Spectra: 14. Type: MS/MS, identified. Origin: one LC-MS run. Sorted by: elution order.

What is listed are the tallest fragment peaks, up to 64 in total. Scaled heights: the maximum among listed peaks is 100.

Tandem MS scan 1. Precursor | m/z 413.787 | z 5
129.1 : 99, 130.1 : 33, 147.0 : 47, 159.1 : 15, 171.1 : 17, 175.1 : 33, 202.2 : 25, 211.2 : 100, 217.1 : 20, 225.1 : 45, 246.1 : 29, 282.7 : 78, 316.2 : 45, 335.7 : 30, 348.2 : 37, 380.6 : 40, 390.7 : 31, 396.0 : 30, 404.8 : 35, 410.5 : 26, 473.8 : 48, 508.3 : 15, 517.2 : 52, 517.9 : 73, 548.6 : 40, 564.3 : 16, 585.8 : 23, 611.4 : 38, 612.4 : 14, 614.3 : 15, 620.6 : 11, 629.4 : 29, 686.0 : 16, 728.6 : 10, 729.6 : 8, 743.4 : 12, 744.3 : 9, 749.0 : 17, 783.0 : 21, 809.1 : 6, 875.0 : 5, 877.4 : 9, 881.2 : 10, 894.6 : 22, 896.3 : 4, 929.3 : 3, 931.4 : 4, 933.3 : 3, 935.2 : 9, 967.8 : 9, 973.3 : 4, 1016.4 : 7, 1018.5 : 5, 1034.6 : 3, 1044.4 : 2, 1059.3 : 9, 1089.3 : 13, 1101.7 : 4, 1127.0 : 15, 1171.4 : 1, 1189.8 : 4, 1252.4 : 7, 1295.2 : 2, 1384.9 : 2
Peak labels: 175.1 is y1, 316.2 is y5^2+, 473.8 is y7^2+, 585.8 is y9^2+, 629.4 is y10^2+, 686.0 is y11^2+, 809.1 is y13^2+, 225.1 is b2, 564.3 is b5, 282.7 is b5^2+, 348.2 is b6^2+, 404.8 is b7^2+, 881.2 is b15^2+, 743.4 is y6-17, 929.3 is y7-17, 1016.4 is y8-17, 517.2 is y8^2+ or b9^2+, 614.3 is y5-17 or y15^3+, 877.4 is y14^2+ or b8-18, 410.5 is precursor-18^5+, 159.1 is Imm-W
Peptide candidates:
1) HSSHDMLSHSWEGNRER - very high

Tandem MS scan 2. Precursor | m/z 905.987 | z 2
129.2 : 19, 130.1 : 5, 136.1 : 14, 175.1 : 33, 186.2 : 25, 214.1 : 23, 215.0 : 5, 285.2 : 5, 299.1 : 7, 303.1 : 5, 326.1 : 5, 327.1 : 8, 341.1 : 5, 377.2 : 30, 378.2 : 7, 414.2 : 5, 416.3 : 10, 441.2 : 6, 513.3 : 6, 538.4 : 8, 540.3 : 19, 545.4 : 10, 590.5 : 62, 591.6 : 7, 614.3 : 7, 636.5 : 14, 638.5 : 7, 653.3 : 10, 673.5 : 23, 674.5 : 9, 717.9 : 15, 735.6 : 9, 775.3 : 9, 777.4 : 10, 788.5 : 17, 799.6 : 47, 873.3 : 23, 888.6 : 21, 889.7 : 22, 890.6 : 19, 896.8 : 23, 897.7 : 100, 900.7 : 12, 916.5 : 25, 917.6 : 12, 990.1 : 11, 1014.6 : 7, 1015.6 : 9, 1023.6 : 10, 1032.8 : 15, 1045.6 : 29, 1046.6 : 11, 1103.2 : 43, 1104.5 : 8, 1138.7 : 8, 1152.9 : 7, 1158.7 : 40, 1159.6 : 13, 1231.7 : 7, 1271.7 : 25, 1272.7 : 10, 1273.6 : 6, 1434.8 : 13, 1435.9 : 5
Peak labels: 175.1 is y1, 303.1 is y2, 416.3 is y3, 545.4 is y4, 673.5 is y5, 788.5 is y6, 916.5 is y7, 1045.6 is y8, 1158.7 is y9, 1271.7 is y10, 636.5 is y10^2+, 1434.8 is y11, 717.9 is y11^2+, 799.6 is y12^2+, 214.1 is b2, 377.2 is b3, 540.3 is b4, 653.3 is b5, 1023.6 is b8, 1138.7 is b9, 285.2 is y2-18, 186.2 is a2, 136.1 is Imm-Y, 378.2 is b3 isotope, 674.5 is y5 isotope, 917.6 is y7 isotope, 1046.6 is y8 isotope, 1159.6 is y9 isotope, 1272.7 is y10 isotope, 1435.9 is y11 isotope
Peptide candidates:
1) NVYYLLEKDKEIQR - very high

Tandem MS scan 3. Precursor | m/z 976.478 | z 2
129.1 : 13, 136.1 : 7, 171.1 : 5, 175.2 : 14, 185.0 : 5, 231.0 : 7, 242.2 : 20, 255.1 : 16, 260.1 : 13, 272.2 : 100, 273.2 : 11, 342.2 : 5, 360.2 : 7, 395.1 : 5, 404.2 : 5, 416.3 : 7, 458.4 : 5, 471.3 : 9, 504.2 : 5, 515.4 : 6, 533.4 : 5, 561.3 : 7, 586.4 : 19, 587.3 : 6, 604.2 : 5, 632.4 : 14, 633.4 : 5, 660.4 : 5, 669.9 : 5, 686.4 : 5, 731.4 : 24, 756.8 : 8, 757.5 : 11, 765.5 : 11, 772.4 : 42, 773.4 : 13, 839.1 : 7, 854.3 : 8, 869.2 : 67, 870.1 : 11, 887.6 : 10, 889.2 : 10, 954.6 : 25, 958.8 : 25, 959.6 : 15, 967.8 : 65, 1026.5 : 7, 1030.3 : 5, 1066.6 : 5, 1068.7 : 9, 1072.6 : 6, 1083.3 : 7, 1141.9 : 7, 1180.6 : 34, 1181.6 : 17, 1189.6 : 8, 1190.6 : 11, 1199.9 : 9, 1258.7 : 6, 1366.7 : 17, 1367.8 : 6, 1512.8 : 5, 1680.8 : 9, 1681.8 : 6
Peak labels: 175.2 is y1, 272.2 is y2, 458.4 is y4, 586.4 is y5, 772.4 is y7, 887.6 is y8, 660.4 is y11^2+, 765.5 is y13^2+, 260.1 is b3, 633.4 is b6, 533.4 is b9^2+, 1180.6 is b10, 1366.7 is b12, 1680.8 is b15, 255.1 is y2-17, 1026.5 is y9-17, 1189.6 is y10-17, 1512.8 is y13-17, 171.1 is b2-18, 242.2 is b3-18, 395.1 is a4, 967.8 is precursor-18^2+, 136.1 is Imm-Y, 587.3 is y5 isotope, 773.4 is y7 isotope, 1181.6 is b10 isotope, 1367.8 is b12 isotope, 1681.8 is b15 isotope
Peptide candidates:
1) STAYPLLYRDGEQGEPR - very high

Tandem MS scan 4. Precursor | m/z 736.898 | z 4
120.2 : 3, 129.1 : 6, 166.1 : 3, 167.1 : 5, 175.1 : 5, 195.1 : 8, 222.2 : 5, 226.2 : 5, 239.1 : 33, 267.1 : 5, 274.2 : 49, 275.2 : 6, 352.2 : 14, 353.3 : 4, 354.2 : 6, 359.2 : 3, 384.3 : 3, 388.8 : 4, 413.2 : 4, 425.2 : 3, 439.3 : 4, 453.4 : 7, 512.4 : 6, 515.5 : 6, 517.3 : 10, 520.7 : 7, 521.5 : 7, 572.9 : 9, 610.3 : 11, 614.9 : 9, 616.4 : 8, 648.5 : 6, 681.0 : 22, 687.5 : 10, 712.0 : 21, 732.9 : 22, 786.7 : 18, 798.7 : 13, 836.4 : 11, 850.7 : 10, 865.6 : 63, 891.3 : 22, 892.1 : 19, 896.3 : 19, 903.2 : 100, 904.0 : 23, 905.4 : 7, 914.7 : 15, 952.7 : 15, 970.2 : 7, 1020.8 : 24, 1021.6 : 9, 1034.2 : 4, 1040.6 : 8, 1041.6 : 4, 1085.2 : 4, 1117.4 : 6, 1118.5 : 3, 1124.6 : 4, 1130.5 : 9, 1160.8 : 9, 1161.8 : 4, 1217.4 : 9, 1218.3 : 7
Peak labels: 175.1 is y1, 274.2 is y2, 195.1 is y3^2+, 786.7 is y14^2+, 850.7 is y15^2+, 914.7 is y16^2+, 610.3 is y16^3+, 648.5 is y17^3+, 1020.8 is y18^2+, 681.0 is y18^3+, 1085.2 is y19^2+, 798.7 is y21^3+, 836.4 is y22^3+, 865.6 is y23^3+, 903.2 is y24^3+, 239.1 is b2, 352.2 is b3, 439.3 is b4, 388.8 is b7^2+, 905.4 is b8, 453.4 is b8^2+, 1117.4 is b10, 687.5 is b12^2+, 1130.5 is b20^2+, 891.3 is b24^3+, 353.3 is b3 isotope, 1118.5 is b10 isotope
Peptide candidates:
1) THLSLSHEPDKKGVPRDFTLPISDVR - very high

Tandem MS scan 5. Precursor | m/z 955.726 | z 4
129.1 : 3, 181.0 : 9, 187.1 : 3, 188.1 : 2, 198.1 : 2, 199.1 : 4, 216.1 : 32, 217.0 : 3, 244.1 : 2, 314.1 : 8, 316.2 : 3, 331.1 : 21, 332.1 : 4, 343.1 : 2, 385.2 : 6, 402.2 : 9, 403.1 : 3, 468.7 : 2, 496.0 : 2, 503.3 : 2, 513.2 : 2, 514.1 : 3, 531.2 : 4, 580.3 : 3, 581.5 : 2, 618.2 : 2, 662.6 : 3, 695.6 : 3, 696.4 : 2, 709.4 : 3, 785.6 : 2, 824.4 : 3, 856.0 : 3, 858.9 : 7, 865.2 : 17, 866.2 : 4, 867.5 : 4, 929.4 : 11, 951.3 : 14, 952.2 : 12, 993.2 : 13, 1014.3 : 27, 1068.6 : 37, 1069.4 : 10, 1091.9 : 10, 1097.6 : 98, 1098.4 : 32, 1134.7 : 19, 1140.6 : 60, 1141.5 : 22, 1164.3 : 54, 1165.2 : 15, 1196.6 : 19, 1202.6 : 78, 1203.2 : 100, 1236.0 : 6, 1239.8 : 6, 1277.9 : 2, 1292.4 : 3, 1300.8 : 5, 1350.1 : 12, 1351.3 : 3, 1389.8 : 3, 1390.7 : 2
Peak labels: 580.3 is y4, 709.4 is y5, 468.7 is y7^2+, 1292.4 is y10, 1389.8 is y11, 695.6 is y11^2+, 865.2 is y14^2+, 929.4 is y15^2+, 993.2 is y16^2+, 1350.1 is y22^2+, 1014.3 is y25^3+, 1068.6 is y26^3+, 1097.6 is y27^3+, 1140.6 is y28^3+, 1164.3 is y29^3+, 1202.6 is y30^3+, 216.1 is b2, 331.1 is b3, 402.2 is b4, 531.2 is b5, 618.2 is b6, 129.1 is y1-18, 198.1 is b2-18, 199.1 is b2-17, 314.1 is b3-17, 385.2 is b4-17, 513.2 is b5-18, 514.1 is b5-17, 1134.7 is y28-18^3+ or y28-17^3+, 1196.6 is y30-18^3+ or y30-17^3+, 951.3 is precursor-18^4+, 1390.7 is y11 isotope
Peptide candidates:
1) SQDAESYQNVVELKEDKKPQNPIQDNLENYRK - very high

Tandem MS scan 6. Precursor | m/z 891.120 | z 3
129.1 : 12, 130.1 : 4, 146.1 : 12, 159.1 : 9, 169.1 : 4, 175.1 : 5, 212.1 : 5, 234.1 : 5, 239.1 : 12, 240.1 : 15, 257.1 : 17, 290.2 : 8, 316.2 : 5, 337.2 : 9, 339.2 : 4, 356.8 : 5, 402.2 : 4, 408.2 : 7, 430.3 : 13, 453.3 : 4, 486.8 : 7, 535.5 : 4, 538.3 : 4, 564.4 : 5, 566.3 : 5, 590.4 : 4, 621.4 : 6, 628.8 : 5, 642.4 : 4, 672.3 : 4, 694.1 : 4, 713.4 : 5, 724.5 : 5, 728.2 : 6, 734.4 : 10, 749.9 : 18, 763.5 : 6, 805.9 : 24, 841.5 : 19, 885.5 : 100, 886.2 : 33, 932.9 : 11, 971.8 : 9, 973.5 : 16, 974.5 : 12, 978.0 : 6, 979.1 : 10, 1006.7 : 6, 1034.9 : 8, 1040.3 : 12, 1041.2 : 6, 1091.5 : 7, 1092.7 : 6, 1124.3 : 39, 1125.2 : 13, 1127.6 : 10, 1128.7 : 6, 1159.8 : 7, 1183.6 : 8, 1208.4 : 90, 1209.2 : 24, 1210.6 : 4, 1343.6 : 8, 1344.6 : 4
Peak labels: 234.1 is y2, 590.4 is y5, 1127.6 is y10, 564.4 is y10^2+, 628.8 is y11^2+, 1343.6 is y12, 672.3 is y12^2+, 841.5 is y15^2+, 971.8 is y17^2+, 1124.3 is y20^2+, 749.9 is y20^3+, 1159.8 is y21^2+, 1208.4 is y22^2+, 805.9 is y22^3+, 257.1 is b2, 239.1 is b2-18, 240.1 is b2-17, 337.2 is b3-17, 408.2 is b4-17, 713.4 is b7-17, 430.3 is b8-18^2+, 973.5 is b9-17, 1183.6 is b11-17, 1210.6 is b22-18^2+, 129.1 is y1-18 or b2^2+, 1040.3 is y18^2+ or y9, 974.5 is b9-17 isotope, 1128.7 is y10 isotope, 1344.6 is y12 isotope
Peptide candidates:
1) QQPAPAHFLPIQSESSTFDRVTSK - high

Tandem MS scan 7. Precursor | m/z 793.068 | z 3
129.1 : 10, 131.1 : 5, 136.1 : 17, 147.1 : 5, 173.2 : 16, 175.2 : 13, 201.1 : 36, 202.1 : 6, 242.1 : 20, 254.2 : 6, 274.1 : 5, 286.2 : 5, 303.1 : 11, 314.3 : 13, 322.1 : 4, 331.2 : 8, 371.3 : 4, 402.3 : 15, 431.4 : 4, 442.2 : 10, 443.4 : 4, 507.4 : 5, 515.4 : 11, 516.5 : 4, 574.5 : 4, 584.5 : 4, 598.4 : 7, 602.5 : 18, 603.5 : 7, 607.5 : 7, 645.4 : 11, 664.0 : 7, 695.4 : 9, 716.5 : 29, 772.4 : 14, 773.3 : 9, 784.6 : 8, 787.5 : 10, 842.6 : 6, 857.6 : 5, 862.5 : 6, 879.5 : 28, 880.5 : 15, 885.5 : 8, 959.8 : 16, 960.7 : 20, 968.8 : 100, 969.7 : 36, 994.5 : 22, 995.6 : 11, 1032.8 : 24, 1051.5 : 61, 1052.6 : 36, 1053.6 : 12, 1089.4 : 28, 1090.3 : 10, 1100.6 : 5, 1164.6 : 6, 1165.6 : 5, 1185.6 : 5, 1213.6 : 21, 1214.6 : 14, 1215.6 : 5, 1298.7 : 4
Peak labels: 175.2 is y1, 303.1 is y2, 402.3 is y3, 515.4 is y4, 602.5 is y5, 716.5 is y6, 879.5 is y7, 994.5 is y8, 1051.5 is y9, 1164.6 is y10, 968.8 is y17^2+, 1032.8 is y18^2+, 1089.4 is y19^2+, 201.1 is b2, 314.3 is b3, 442.2 is b4, 695.4 is b6, 1213.6 is b11, 607.5 is b11^2+, 664.0 is b12^2+, 862.5 is y7-17, 784.6 is y14-18^2+, 598.4 is b11-18^2+, 173.2 is a2, 136.1 is Imm-Y, 516.5 is y4 isotope, 603.5 is y5 isotope, 880.5 is y7 isotope, 995.6 is y8 isotope, 1052.6 is y9 isotope, 1165.6 is y10 isotope, 1214.6 is b11 isotope
Peptide candidates:
1) AELQPRPYGSNLGDYNSLVQR - very high

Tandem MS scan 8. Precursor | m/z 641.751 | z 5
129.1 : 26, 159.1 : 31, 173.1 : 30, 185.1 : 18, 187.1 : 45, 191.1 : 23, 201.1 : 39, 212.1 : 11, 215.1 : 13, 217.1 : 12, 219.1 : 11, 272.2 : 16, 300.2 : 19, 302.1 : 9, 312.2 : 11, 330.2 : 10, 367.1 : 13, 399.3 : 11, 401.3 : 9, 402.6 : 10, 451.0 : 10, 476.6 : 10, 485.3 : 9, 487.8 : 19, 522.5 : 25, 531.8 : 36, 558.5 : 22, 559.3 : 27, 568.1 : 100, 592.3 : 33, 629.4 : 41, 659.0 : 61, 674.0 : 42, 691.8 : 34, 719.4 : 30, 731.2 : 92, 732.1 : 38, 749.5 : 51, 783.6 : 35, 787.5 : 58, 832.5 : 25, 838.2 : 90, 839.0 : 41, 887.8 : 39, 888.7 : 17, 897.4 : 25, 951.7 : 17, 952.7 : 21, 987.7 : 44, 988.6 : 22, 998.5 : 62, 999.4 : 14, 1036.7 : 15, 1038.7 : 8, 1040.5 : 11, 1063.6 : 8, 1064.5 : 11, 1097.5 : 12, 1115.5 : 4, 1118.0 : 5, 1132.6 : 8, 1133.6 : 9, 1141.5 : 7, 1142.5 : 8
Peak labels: 272.2 is y2, 674.0 is y11^2+, 731.2 is y12^2+, 787.5 is y13^2+, 838.2 is y14^2+, 559.3 is y14^3+, 887.8 is y15^2+, 592.3 is y15^3+, 987.7 is y17^2+, 659.0 is y17^3+, 691.8 is y18^3+, 749.5 is y20^3+, 719.4 is b7, 832.5 is b8, 1132.6 is b11, 485.3 is b5-18, 1115.5 is b11-17
Peptide candidates:
1) KSSSLESLQTAVAEVTLNGNIPFHRPRPR - very high

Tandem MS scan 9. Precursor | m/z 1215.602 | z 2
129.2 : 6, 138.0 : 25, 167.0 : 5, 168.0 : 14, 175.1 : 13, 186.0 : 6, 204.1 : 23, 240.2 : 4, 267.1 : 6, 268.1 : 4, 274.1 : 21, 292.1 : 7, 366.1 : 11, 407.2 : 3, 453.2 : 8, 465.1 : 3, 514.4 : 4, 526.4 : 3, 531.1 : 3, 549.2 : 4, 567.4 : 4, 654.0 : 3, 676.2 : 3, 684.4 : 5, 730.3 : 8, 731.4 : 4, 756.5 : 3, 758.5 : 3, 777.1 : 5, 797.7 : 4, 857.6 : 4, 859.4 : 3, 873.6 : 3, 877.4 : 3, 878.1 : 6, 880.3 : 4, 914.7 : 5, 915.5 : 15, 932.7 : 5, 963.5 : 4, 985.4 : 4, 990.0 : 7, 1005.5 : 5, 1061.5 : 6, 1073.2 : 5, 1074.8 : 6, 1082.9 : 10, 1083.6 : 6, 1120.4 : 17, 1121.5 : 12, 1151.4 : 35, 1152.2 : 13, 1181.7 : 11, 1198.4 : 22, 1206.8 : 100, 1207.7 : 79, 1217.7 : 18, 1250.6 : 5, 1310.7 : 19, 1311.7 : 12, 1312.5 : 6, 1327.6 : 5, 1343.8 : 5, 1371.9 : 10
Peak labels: 175.1 is y1, 1181.7 is y11, 1310.7 is y12, 932.7 is y17^2+, 1082.9 is y19^2+, 1151.4 is y20^2+, 267.1 is b2, 453.2 is b3, 567.4 is b4, 730.3 is b5, 877.4 is b6, 1005.5 is b8, 1120.4 is b9, 514.4 is y4-17, 684.4 is y6-17, 549.2 is b4-18, 859.4 is b6-18, 1206.8 is precursor-18^2+, 731.4 is b5 isotope, 1121.5 is b9 isotope, 1311.7 is y12 isotope
Peptide candidates:
1) EHWNYFGADENLGPVAVSIRR - very high

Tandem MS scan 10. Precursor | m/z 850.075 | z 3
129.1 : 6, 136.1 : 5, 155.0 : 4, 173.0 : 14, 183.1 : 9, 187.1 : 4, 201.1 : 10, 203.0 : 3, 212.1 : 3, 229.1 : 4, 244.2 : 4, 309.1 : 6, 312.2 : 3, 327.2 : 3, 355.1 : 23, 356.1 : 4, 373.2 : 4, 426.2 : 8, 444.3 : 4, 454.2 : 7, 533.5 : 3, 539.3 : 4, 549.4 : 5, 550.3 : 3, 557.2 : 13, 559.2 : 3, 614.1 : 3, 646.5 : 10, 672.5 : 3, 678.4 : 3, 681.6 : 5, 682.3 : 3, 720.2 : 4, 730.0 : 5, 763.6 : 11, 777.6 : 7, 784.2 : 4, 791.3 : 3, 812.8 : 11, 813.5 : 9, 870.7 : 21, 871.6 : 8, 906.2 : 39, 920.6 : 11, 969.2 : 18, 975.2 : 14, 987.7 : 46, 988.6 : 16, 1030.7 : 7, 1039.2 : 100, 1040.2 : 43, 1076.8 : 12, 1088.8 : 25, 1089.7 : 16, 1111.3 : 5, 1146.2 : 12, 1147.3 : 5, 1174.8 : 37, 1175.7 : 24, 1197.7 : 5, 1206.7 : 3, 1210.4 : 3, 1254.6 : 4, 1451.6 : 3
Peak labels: 549.4 is y4, 678.4 is y5, 777.6 is y6, 1206.7 is y11, 763.6 is y13^2+, 812.8 is y14^2+, 870.7 is y15^2+, 906.2 is y16^2+, 987.7 is y17^2+, 1039.2 is y18^2+, 1088.8 is y19^2+, 1146.2 is y20^2+, 1174.8 is y21^2+, 1210.4 is y22^2+, 201.1 is b2, 373.2 is b4, 129.1 is y1-18, 183.1 is b2-18, 355.1 is b4-18, 454.2 is b5-18, 557.2 is b6-18, 791.3 is b8-18, 173.0 is a2, 136.1 is Imm-Y, 356.1 is b4-18 isotope
Peptide candidates:
1) EAGDVCYADVYRDGTGVVEFVRK - very high

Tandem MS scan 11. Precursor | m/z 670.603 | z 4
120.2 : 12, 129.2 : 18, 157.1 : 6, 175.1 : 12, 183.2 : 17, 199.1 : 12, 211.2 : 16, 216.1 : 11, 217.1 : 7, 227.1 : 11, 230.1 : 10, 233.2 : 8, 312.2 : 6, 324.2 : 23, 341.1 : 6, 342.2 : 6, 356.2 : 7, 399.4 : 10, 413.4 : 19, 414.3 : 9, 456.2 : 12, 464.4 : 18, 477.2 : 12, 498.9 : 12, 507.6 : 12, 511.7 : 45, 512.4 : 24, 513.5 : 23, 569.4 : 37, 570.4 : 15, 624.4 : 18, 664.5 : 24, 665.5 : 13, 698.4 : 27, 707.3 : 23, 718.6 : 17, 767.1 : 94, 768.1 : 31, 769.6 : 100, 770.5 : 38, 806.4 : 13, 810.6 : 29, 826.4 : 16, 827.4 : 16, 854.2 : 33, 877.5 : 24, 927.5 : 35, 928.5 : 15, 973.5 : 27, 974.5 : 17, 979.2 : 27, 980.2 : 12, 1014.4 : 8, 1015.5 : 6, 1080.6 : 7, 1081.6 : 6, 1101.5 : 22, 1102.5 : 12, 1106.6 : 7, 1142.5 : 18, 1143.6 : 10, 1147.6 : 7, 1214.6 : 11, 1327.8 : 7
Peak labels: 175.1 is y1, 312.2 is y2, 413.4 is y3, 512.4 is y4, 973.5 is y9, 1101.5 is y10, 1214.6 is y11, 1327.8 is y12, 769.6 is y14^2+, 399.4 is b3, 456.2 is b4, 569.4 is b5, 698.4 is b6, 927.5 is b8, 464.4 is b8^2+, 1014.4 is b9, 1142.5 is b10, 854.2 is b15^2+, 129.2 is a1, 664.5 is y12^2+ or y6-18, 570.4 is b5 isotope, 928.5 is b8 isotope, 974.5 is y9 isotope, 1015.5 is b9 isotope, 1102.5 is y10 isotope, 1143.6 is b10 isotope
Peptide candidates:
1) RLEGIENDSQPILLQSCTGLVTHR - very high

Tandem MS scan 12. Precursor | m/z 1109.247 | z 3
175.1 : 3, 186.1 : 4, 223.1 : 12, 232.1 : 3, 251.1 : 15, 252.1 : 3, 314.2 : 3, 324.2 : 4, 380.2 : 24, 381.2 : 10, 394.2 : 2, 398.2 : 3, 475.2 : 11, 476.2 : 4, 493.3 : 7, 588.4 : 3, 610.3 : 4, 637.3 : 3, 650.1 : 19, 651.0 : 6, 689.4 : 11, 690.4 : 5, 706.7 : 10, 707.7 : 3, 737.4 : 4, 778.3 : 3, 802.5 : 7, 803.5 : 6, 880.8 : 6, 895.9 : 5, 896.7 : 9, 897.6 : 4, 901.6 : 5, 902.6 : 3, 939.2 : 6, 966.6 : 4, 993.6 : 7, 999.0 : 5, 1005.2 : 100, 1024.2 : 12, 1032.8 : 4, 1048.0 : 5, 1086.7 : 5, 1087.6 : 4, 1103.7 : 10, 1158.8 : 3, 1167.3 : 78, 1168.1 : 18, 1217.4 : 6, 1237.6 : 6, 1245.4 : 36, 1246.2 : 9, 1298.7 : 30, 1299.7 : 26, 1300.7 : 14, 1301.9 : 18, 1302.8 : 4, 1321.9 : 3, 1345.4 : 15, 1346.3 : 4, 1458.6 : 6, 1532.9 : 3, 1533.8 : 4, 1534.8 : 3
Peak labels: 1032.8 is y21^2+, 1167.3 is y24^2+, 1245.4 is y26^2+, 1301.9 is y27^2+, 1345.4 is y28^2+, 1458.6 is y30^2+, 1005.2 is y31^3+, 186.1 is b2, 314.2 is b4, 637.3 is b7, 993.6 is b11, 394.2 is b5-17, 1024.2 is y32^3+ or y21-17^2+
Peptide candidates:
1) GQAGPPESLGVPTAQETSVLRGTALGSATSGSITK - high

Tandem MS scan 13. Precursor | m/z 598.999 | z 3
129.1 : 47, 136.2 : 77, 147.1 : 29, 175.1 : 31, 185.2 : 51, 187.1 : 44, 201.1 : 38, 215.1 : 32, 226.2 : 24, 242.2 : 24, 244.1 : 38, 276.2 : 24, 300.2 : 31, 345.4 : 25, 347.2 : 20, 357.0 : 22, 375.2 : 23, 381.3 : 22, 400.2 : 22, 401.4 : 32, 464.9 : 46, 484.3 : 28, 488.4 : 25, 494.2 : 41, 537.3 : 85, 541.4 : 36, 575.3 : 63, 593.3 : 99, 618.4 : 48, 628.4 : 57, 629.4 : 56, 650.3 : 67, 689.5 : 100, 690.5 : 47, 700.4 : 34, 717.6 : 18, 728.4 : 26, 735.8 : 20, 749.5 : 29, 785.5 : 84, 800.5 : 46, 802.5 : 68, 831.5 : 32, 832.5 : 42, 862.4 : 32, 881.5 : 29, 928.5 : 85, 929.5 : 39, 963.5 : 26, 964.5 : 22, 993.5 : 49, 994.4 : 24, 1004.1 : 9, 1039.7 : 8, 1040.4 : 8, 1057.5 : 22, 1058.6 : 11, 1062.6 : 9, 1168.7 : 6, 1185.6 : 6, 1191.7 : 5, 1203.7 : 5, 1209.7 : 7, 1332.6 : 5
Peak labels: 147.1 is y1, 347.2 is y3, 618.4 is y6, 689.5 is y7, 802.5 is y8, 381.3 is b3, 494.2 is b4, 993.5 is b9, 129.1 is y1-18, 242.2 is y2-18, 1185.6 is y12-17, 488.4 is b9-18^2+, 345.4 is y7^2+ or b6^2+, 690.5 is y7 isotope, 994.4 is b9 isotope
Peptide candidates:
1) NHEIVPCSLIASIASLK - very high

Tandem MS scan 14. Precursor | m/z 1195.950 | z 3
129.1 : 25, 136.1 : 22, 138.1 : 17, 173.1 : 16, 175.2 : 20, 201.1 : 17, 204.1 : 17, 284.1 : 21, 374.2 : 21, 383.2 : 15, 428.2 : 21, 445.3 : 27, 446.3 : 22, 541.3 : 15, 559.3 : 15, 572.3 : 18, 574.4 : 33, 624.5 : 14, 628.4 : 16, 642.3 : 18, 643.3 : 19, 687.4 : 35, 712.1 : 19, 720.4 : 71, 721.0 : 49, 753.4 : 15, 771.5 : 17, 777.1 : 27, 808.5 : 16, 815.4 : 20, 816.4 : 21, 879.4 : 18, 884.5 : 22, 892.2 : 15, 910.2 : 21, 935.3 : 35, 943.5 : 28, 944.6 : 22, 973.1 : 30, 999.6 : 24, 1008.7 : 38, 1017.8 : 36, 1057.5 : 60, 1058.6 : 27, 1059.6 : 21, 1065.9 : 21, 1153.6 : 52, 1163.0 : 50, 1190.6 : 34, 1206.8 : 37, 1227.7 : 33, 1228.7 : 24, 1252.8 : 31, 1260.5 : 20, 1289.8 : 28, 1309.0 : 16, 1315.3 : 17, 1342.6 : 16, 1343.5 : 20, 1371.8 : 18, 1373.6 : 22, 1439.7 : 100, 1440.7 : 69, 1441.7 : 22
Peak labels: 175.2 is y1, 374.2 is y3, 445.3 is y4, 574.4 is y5, 687.4 is y6, 815.4 is y7, 943.5 is y8, 1057.5 is y9, 1227.7 is y11, 1439.7 is y13, 720.4 is y13^2+, 777.1 is y14^2+, 935.3 is y18^2+, 201.1 is b2, 559.3 is b6, 1260.5 is b12, 1373.6 is b13, 910.2 is b18^2+, 1017.8 is b21^2+, 541.3 is b6-18, 642.3 is b7-18, 973.1 is b20-18^2+, 1008.7 is b21-18^2+, 1206.8 is b25-18^2+, 173.1 is a2, 428.2 is b5-18 or y4-17, 884.5 is y17^2+ or b9-18, 1342.6 is y12 or y26^2+, 944.6 is y8 isotope, 1058.6 is y9 isotope, 1228.7 is y11 isotope, 1440.7 is y13 isotope
Peptide candidates:
1) SLSGTLTELDDKLSSGLTSGALPDAVNQQLEAAQR - very high

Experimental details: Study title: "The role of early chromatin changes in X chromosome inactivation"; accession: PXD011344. Species of origin: Mus musculus. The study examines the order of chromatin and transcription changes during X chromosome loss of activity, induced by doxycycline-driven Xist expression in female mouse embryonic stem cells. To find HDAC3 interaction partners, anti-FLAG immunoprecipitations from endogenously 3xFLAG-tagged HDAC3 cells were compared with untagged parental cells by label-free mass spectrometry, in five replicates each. Sample conditions: strain: TX1072 female embryonic stem cell line or derived clone; material: embryonic stem cell nuclear extract; extract: anti-FLAG immunoprecipitation, on-bead digest. Proteolysis was carried out with trypsin. The instrument was Orbitrap Fusion, and the fragmentation method was HCD. Fragment m/z values are accurate only to about 0.5.